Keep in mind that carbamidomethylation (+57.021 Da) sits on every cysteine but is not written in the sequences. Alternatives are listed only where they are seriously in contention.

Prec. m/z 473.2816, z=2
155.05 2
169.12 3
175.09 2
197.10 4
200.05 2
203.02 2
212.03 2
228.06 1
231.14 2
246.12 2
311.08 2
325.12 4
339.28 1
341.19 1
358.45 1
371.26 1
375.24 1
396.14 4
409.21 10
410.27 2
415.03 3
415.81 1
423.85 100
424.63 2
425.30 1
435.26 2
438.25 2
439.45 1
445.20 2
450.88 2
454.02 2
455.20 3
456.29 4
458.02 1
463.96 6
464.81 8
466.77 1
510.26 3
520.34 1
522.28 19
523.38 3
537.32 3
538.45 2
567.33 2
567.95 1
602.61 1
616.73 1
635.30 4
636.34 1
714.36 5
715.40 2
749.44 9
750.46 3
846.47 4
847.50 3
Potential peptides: {"VPNLLYAR": "almost certain"}
Calculated mass: 944.5444 Da; Precursor mass error: +4.5 ppm; Explained intensity: 66%; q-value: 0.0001; Source protein: RNA-editing ligase 1, mitochondrial (REL1, P86927); Location: 237-244; Species: Trypanosoma brucei; Residues whose order the peaks leave open: Y6-A7
Ions assigned:
m/z 423.85: y7++
m/z 522.28: y4+
m/z 409.21: y3+
m/z 749.44: y6+
m/z 635.30: y5+
m/z 846.47: y7+
m/z 197.10: b2+
m/z 523.38: y4+ M+1
m/z 169.12: a2+
m/z 750.46: y6+ M+1
m/z 537.32: b5+
m/z 847.50: y7+ M+1
m/z 175.09: y1+
m/z 410.27: y3+ M+1
m/z 636.34: y5+ M+1

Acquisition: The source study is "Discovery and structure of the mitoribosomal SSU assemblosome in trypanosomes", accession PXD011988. This sample is of Trypanosoma brucei brucei TREU927 origin. Sample details: strain: TREU927; material: affinity-purified mitoribosomal small subunit assembly intermediate. The peptides result from digestion with trypsin. Note that the instrument was LTQ Orbitrap Elite. Expect fragment mass errors of up to 0.5 m/z.